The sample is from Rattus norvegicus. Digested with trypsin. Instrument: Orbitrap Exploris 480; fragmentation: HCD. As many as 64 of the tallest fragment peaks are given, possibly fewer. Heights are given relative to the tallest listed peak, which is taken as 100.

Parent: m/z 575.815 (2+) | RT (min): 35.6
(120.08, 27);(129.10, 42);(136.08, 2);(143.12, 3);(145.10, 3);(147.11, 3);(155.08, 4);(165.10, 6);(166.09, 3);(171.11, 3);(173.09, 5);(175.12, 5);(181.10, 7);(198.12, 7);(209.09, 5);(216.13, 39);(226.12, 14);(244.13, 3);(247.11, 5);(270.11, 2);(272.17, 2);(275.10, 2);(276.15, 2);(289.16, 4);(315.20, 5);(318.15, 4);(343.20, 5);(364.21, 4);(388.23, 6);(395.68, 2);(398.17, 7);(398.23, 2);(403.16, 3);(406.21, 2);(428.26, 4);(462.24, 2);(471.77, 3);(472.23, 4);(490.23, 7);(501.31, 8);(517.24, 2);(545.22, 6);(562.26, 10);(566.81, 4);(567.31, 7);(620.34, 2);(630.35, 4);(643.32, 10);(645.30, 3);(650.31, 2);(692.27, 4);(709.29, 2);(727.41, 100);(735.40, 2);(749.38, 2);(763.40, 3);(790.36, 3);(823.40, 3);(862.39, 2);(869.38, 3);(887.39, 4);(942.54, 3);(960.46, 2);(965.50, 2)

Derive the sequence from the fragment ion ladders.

From precursor m/z 575.815 and charge 2+, the neutral mass comes to 1149.615 Da.

Here is the y series, read from the C-terminus and starting from water plus a proton (19.018):
y1 175.12: +156.10 = R
y2 289.16: +114.04 = N
y3 388.23: +99.07 = V
y4 501.31: +113.08 = L/I
y5 630.35: +129.04 = E
y6 727.41: +97.06 = P
y8 942.54: +215.13 = a gap that fits K + S (order open)
Last y -> MH+ (whole peptide): 208.08 = a gap that fits A + H (order open)

Reading from the N-terminal end, the b series starts at a proton (1.007):
b2 209.09: +208.08 = a gap that fits A + H (order open)
b? 650.31: +441.22 = an open gap
b? 763.40: +113.09 = L/I
Step from the last b ion to MH+ less water: 369.21 = an open gap

Putting the steps together: <gap 208.08><gap 215.13>PELVNR. This is not a full sequence. Read L as L or I.

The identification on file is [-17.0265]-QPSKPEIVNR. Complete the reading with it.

[-17.0265]-QP weighs 208.085, for the gap of 208.08.
SK weighs 215.127, for the gap of 215.13.
Calculated mass 1149.614 Da; observed 1149.615 Da.

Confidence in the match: secure
Fragment matches: y_1+ +R = 175.12, y_2+ +N = 289.16, y_3+ +V = 388.23, y_4+ +I = 501.31, y_5+ +E = 630.35, y_6+ +P = 727.41, y_6++ = 364.21, y_7++ +K = 428.26, y_8+ +S = 942.54, y_8++ = 471.77, b_2+ +[-17.0265]-QP = 209.09, b_6+ = 650.31, b_7+ +I = 763.40, b_4-H2O+ = 406.21, a_2+ = 181.10, a_7+ = 735.40, precursor-H2O++ = 566.81, precursor-NH3++ = 567.31